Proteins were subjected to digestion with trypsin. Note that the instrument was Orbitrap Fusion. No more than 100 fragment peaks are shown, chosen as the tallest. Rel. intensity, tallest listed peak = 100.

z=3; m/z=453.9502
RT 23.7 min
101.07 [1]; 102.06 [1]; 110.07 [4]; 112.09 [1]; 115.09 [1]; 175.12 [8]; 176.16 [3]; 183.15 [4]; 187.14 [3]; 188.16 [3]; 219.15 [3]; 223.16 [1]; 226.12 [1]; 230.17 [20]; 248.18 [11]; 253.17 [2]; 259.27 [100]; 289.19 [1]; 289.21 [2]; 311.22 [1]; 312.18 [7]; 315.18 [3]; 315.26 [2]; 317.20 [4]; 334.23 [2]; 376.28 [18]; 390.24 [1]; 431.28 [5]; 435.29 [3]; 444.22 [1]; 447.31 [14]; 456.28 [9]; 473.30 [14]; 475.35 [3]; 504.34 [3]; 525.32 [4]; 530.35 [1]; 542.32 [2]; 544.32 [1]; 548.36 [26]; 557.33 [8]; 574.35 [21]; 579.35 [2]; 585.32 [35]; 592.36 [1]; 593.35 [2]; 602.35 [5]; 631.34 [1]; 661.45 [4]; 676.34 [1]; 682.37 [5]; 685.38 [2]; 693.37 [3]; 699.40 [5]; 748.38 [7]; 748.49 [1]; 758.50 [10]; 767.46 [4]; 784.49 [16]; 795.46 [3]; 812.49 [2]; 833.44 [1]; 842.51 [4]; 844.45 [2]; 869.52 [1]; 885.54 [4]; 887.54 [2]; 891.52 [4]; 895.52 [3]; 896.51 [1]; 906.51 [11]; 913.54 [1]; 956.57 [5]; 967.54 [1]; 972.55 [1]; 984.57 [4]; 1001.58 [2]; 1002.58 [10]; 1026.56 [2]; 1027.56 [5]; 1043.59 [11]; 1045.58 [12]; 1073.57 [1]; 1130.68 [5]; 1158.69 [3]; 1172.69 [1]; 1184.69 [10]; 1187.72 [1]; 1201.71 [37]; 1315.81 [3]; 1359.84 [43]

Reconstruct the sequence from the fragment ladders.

The precursor at m/z 453.9502 with charge 3+ has a neutral mass of 1358.829 Da.

y series | from C-terminus | start H2O + H+ (19.018):
y1 376.28: +357.26 = K(+229.16)
y2 447.31: +71.03 = A
y3 548.36: +101.05 = T
y4 661.45: +113.09 = L/I
y5 758.50: +97.05 = P
y6 887.54: +129.04 = E
Delta mass, final y ion to intact peptide (MH+): 472.30 = a gap, perhaps R + S, after taking off the terminal +229.16

The b ladder begins at 1.007 (a proton) and is read from the N-terminus:
b1 317.20: +316.19 = S with the terminal +229.16
b2 473.30: +156.10 = R
b3 602.35: +129.05 = E
b4 699.40: +97.05 = P
b5 812.49: +113.09 = L/I
b6 913.54: +101.05 = T
b7 984.57: +71.03 = A
Last b -> MH+ - H2O (whole peptide): 357.26 = K(+229.16)

We match the spectrum to (tmt)-SREPITAK(tmt), calculated mass 1358.829 Da. Caveat: nothing in these steps tells L from I.

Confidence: high, 99%
Marked peaks: y1 (376.28), y2 (447.31), y3 (548.36), y4 (661.45), y5 (758.50), y6 (887.54), b1 (317.20), b2 (473.30), b3 (602.35), b4 (699.40), b5 (812.49), b6 (913.54), b7 (984.57), y3-H2O (530.35), b2-NH3 (456.28), b3-NH3 (585.32), b4-NH3 (682.37), b5-NH3 (795.46), b6-H2O (895.52), b6-NH3 (896.51), b7-NH3 (967.54), a1 (289.21), a3 (574.35), a5 (784.49), a6 (885.54), a7 (956.57), parent (1359.84), imm. E (102.06), imm. R-NH3 (112.09), whole tag (230.17)